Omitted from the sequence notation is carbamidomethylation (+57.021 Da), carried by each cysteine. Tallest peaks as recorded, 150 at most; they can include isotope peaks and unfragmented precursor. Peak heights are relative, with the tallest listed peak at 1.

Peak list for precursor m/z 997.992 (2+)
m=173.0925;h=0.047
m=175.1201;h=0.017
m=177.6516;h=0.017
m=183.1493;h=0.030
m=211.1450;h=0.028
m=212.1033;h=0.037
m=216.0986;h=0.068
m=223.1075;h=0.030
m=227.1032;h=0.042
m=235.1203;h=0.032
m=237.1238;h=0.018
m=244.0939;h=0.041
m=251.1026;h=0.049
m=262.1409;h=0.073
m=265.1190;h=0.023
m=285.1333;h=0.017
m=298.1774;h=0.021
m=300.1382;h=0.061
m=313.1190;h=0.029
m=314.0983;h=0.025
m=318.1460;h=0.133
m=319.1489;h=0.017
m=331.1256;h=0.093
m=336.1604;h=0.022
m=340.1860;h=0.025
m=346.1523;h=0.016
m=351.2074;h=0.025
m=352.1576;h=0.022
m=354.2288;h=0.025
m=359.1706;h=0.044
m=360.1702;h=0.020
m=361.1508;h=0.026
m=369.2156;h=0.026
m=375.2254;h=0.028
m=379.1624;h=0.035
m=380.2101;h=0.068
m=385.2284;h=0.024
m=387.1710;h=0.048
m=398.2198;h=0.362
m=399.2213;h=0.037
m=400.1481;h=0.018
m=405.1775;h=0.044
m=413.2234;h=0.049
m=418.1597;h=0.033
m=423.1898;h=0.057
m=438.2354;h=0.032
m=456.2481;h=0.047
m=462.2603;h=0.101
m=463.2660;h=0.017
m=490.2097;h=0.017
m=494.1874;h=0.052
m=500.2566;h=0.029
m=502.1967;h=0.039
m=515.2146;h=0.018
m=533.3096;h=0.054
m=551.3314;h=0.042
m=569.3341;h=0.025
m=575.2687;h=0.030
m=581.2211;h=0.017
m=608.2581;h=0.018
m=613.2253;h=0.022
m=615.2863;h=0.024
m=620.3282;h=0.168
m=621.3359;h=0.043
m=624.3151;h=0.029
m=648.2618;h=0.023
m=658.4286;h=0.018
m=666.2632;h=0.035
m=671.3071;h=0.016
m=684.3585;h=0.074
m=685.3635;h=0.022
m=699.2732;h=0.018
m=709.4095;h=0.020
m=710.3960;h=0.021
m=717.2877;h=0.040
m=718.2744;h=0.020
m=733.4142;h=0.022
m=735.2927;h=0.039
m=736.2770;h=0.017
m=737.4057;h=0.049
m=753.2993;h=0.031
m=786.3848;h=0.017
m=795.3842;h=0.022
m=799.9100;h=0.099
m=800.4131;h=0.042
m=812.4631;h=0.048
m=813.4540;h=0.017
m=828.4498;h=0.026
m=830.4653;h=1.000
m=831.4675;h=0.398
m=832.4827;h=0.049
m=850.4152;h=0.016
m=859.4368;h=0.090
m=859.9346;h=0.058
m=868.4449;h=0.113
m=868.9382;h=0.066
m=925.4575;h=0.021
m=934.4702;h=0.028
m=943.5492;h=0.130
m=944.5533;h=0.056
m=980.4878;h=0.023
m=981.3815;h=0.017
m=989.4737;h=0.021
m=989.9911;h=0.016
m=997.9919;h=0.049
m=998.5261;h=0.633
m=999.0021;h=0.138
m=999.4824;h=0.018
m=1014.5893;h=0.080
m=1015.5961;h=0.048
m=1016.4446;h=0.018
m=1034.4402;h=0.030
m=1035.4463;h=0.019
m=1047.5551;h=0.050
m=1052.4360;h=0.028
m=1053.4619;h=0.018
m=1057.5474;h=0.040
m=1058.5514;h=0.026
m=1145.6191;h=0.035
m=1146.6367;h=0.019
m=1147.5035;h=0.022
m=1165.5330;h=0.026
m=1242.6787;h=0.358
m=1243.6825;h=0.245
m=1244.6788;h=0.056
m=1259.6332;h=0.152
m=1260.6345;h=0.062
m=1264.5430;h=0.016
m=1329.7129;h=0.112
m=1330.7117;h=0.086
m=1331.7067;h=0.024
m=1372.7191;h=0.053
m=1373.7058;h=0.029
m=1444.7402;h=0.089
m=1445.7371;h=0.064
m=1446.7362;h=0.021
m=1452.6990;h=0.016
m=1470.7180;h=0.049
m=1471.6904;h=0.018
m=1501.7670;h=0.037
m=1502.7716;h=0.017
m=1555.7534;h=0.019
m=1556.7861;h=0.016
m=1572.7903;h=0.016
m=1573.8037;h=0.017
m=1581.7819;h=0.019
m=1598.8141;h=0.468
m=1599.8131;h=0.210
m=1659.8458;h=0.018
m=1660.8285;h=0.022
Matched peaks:
830.4653,y(8)+
831.4675,y(8)+ iso1
1242.6787,y(12)+
1243.6825,y(12)+ iso1
620.3282,y(6)+
318.1460,b(3)-H2O+
943.5492,y(9)+
1329.7129,y(13)+
462.2603,y(4)+
331.1256,int(SQD)
1444.7402,y(14)+
1330.7117,y(13)+ iso1
1014.5893,y(10)+
262.1409,y(2)+
216.0986,int(SQ)
1445.7371,y(14)+ iso1
300.1382,int(PMA)
423.1898,b(4)+
1244.6788,y(12)+ iso2
944.5533,y(9)+ iso1
494.1874,int(YSQD)
413.2234,int(PMAI)
997.9919,precursor++
251.1026,int(YS)
812.4631,y(8)-H2O+
1015.5961,y(10)+ iso1
387.1710,int(SPMA)
456.2481,int(PISAS)
173.0925,b(2)+
405.1775,b(4)-H2O+
621.3359,y(6)+ iso1
244.0939,int(QD)
735.2927,b(7)-H2O+
379.1624,int(YSQ)
1145.6191,y(11)+
418.1597,int(SQDS)
753.2993,b(7)+
183.1493,int(IP-CO)
1034.4402,b(10)-H2O+
223.1075,int(YS-CO)
1052.4360,b(10)+
211.1450,int(IP)
375.2254,y(3)+
1165.5330,b(11)+
361.1508,int(YSQ-H2O)
369.2156,int(PISA)
569.3341,int(PISASI)
1331.7067,y(13)+ iso2
648.2618,b(6)-H2O+
265.1190,int(TY)
1147.5035,b(11)-H2O+
336.1604,b(3)+
733.4142,y(7)+
989.4737,precursor-NH3++
1446.7362,y(14)+ iso2
298.1774,int(PIS)
1555.7534,y(15)-NH3+
1035.4463,b(10)-H2O+ iso1
237.1238,int(TY-CO)
1659.8458,y(16)+
463.2660,y(4)+ iso1
319.1489,b(3)-H2O+ iso1
1573.8037,y(15)+ iso1
736.2770,b(7)-NH3+
1572.7903,y(15)+
Match: ATYSQDSPMAIPISASIDK
P(correct): 99%
Molecular formula: C86H139N21O31S; Theoretical neutral mass: 1993.9667 Da; Cleavages seen: 15 of 18; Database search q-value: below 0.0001; Measured neutral mass: 1993.969 Da
Probable co-eluting peptide: LFHPELPDEMEREILK, charge 2, m/z 998.51; its peaks: b(3)+ 398.2198, b(5)+ 624.3151, y(5)+ 658.4286, b(6)+ 737.4057, y(8)+ 1047.5551, y(10)+ 1259.6332, y(11)+ 1372.7191, y(12)+ 1501.7670, y(13)+ 1598.8141

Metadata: The biological material was derived from Bombyx mori. The sample: material: whole animal; time: pupa, day 3 post-pupation; stage: pupa. The enzyme used for digestion was trypsin. Mass spectrometer: Orbitrap Exploris 480. Fragmentation method: HCD.